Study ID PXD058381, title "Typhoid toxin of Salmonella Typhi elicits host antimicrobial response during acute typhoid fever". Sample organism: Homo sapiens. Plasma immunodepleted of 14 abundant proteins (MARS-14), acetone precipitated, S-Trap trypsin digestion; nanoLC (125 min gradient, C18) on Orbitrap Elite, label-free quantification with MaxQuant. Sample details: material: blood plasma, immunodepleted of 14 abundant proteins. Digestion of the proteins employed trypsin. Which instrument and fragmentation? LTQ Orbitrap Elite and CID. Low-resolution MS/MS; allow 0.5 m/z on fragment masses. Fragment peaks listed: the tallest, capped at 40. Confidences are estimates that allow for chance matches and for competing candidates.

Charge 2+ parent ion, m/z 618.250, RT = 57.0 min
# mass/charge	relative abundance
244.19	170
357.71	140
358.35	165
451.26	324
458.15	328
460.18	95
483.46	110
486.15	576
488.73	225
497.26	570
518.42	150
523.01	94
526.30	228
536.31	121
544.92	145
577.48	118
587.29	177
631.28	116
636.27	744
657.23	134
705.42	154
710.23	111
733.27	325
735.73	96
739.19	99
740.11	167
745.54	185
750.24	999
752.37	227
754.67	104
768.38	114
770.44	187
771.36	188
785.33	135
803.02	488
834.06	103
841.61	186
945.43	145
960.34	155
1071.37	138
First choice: C[+39.9949]VGWNGQC[+57.0215]SGK
Conf.: 0.70
What each peak is: {"451.26": "y4", "636.27": "y6", "750.24": "y7", "497.26": "y9 2+", "486.15": "b4", "657.23": "b6", "785.33": "b7", "945.43": "b8", "733.27": "y7-NH3", "768.38": "b7-NH3", "1071.37": "b10-H2O", "458.15": "a4"}